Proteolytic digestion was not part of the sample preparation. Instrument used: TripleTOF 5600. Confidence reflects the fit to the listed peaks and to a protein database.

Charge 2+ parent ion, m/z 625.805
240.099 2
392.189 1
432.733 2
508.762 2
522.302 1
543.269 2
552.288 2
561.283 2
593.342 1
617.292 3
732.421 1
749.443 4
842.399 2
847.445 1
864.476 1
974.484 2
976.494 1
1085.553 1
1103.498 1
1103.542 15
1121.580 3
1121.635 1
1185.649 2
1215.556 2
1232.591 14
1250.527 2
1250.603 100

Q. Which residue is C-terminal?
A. F (phenylalanine).

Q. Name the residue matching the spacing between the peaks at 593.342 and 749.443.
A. Observed 156.101, residue mass 156.101, matched to arginine (R).

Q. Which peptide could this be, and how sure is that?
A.
1) EQEDRALRSF [99%]

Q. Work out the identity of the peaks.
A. 522.302 [y(4)], 593.342 [y(5)], 749.443 [y(6)], 864.476 [y(7)], 432.733 [y(7)(2+)], 1121.580 [y(9)], 561.283 [y(9)(2+)], 842.399 [b(7)], 1085.553 [b(9)], 543.269 [b(9)(2+)], 392.189 [y(3)-17], 732.421 [y(6)-17], 847.445 [y(7)-17], 976.494 [y(8)-17], 1103.542 [y(9)-18], 552.288 [y(9)-18(2+)], 240.099 [b(2)-18], 617.292 [p-17(2+)]

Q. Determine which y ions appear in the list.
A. y4, y5, y6, y7 and y9.